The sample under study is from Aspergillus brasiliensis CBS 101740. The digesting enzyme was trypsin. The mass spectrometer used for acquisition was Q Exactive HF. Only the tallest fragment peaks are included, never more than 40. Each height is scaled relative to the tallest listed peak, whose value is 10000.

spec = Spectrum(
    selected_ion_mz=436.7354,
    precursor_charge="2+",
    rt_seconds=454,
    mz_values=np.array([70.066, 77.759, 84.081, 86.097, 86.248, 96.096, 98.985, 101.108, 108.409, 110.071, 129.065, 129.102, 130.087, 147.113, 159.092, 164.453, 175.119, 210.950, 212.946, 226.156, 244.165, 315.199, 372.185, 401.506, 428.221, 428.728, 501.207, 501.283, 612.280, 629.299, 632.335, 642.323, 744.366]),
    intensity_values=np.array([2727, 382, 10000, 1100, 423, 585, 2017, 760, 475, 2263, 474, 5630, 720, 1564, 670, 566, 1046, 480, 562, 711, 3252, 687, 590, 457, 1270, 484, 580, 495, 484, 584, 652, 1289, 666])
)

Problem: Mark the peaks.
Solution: imm. K-NH3 at 84.081, y1-H2O at 129.102, y2 at 244.165, imm. P at 70.066, y1 at 147.113, precursor-NH3(2+) at 428.221, a1 at 101.108, y1-NH3 at 130.087, y2-H2O at 226.156, y3 at 315.199, imm. W at 159.092, y6 at 744.366, b3 at 372.185, b5 at 629.299, NEWA internal at 501.207, y4 at 501.283, b5-NH3 at 612.280

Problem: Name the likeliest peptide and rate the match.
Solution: {"KNEWAPK": "almost certain"}

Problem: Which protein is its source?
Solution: Obg-like ATPase 1 (ASPBRDRAFT_122179, A0A1L9UQP3), residues 204 to 210.

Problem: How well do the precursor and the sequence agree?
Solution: The calculated m/z comes out at 436.7349, for an error of +1.2 ppm.

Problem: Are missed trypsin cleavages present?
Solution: 1 missed, following K1.

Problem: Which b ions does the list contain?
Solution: b3 and b5.